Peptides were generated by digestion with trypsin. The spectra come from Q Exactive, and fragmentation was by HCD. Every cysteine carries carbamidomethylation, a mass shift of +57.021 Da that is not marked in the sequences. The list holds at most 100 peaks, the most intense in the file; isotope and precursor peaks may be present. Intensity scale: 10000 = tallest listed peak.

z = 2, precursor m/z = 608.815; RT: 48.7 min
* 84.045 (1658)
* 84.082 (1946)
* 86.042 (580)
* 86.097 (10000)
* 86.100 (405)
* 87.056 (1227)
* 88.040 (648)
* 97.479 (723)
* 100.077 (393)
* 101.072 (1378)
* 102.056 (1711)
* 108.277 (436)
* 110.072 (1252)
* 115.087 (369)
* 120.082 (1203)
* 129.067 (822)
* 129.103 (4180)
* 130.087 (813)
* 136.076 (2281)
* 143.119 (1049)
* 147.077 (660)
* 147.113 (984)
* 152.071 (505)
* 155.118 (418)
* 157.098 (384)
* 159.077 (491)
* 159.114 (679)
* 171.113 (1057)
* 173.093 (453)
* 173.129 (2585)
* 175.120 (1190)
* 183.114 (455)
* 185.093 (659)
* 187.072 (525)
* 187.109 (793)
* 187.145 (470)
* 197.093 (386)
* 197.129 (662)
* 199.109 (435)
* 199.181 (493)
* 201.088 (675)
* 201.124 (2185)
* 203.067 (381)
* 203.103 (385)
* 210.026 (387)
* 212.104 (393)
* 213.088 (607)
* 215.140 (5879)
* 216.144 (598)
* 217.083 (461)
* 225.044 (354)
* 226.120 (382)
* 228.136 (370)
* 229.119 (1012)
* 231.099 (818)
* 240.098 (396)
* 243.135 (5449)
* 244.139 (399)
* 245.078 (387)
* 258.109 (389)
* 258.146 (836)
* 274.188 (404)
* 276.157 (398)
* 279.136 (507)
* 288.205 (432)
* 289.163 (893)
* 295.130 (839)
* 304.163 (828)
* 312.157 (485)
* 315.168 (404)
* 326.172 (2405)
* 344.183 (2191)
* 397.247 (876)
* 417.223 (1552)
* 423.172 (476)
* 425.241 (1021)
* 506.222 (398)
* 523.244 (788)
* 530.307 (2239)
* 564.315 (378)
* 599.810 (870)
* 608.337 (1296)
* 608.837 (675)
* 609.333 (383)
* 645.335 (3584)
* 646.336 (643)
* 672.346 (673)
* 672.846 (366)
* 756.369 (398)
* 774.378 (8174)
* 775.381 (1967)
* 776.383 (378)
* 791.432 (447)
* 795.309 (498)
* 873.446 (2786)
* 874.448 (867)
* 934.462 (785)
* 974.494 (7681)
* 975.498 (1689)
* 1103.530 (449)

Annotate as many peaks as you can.
175.120 -> y1; 289.163 -> y2; 417.223 -> y3; 530.307 -> y4; 645.335 -> y5; 774.378 -> y6; 873.446 -> y7; 974.494 -> y8; 1103.530 -> y9; 243.135 -> b2; 344.183 -> b3; 756.369 -> y6-H2O; 326.172 -> b3-H2O; 425.241 -> b4-H2O; 215.140 -> a2; 599.810 -> precursor-H2O++; 173.129 -> int TV-CO; 183.114 -> int TV-H2O; 201.124 -> int TV; 203.103 -> int ET-CO; 213.088 -> int ET-H2O; 217.083 -> int ED-CO; 229.119 -> int VE; 231.099 -> int ET; 245.078 -> int ED; 84.045 -> imm(E-H2O); 86.097 -> imm(L/I); 87.056 -> imm(N); 88.040 -> imm(D); 101.072 -> imm(Q); 102.056 -> imm(E); 216.144 -> a2 M+1; 244.139 -> b2 M+1; 646.336 -> y5 M+1; 775.381 -> y6 M+1; 776.383 -> y6 M+2; 874.448 -> y7 M+1; 975.498 -> y8 M+1

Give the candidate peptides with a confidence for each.
LETVEDIQNR
Confidence: very strong

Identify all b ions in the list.
b2 and b3.

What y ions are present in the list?
y1, y2, y3, y4, y5, y6, y7, y8 and y9.

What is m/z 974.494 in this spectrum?
Identity of m/z 974.494: y8 - the last 8 residues (TVEDIQNR), charge 1+.

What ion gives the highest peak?
m/z 86.097 corresponds to imm(L/I), i.e. the immonium ion of leucine or isoleucine.